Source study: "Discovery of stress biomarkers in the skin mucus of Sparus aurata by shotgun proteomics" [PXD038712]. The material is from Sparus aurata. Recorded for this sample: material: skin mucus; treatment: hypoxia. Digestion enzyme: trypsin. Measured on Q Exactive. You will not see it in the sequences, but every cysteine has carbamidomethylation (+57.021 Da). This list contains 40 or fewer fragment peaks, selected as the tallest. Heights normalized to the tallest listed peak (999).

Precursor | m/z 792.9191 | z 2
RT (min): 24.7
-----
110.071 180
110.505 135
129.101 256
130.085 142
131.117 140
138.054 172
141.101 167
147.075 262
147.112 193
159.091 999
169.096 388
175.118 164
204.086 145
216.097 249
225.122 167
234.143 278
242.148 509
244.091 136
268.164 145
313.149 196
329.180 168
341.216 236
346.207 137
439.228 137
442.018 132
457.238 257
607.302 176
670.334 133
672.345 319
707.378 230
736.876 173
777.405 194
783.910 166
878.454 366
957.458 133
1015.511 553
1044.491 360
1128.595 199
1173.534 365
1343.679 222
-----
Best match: IQSQIHTAVAGSSASK, confident
Mods: none; Monoisotopic mass: 1583.8267 Da; Precursor error: -1.9 ppm; Matched intensity: 51%; Bond coverage: 9 of 15; Source protein: Interferon regulatory factor 2 binding protein 1 (irf2bp1, A0A671VB15); Position in protein: 220-235; Organism: Sparus aurata; Observed mass: 1583.824 Da
Peaks accounted for: 110.071 -> imm. H | 129.101 -> y1-H2O | 130.085 -> y1-NH3 | 147.112 -> y1 | 216.097 -> QS internal | 225.122 -> b2-NH3 | 234.143 -> y2 | 242.148 -> b2 | 329.180 -> b3 | 439.228 -> b4-H2O | 457.238 -> b4 | 607.302 -> y7 | 672.345 -> y14(2+) | 707.378 -> b6 | 777.405 -> y9 | 783.910 -> p-H2O(2+) | 878.454 -> y10 | 1015.511 -> y11 | 1128.595 -> y12 | 1343.679 -> y14